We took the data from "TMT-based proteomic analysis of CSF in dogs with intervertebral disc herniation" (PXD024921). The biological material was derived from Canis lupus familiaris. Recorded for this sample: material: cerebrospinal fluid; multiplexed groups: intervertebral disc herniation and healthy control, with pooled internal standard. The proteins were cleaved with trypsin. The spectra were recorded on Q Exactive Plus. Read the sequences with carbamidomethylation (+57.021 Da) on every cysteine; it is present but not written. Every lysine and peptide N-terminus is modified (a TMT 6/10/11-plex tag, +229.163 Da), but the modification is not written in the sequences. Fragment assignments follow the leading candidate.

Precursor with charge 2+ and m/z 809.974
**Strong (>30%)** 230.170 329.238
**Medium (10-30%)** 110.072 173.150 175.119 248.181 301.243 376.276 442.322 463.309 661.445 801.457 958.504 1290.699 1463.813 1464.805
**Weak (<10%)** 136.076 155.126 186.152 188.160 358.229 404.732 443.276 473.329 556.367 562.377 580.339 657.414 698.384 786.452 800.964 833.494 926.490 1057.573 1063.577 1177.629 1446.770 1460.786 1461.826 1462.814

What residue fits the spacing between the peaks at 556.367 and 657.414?
Taking the difference yields 101.047, in agreement with threonine (T), residue mass 101.048.

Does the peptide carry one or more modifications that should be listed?
Modifications to report: none.

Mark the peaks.
376.276 y1 | 463.309 y2 | 562.377 y3 | 661.445 y4 | 833.494 y6 | 1063.577 y8 | 1177.629 y9 | 1290.699 y10 | 329.238 b1 | 442.322 b2 | 556.367 b3 | 657.414 b4 | 786.452 b5 | 958.504 b7 | 1057.573 b8 | 301.243 a1 | 800.964 prec-H2O 2+ | 801.457 prec-NH3 2+ | 230.170 intact tag

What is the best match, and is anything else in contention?
VLNTEGDVVSK - very strong

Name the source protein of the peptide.
Sulfhydryl oxidase (QSOX1, A0A8C0PUZ8), residues 216 to 226.

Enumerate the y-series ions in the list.
y1, y2, y3, y4, y6, y8, y9 and y10.

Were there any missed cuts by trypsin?
There are none.

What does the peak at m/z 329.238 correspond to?
m/z 329.238 is b1: the first residue (V), charge 1+.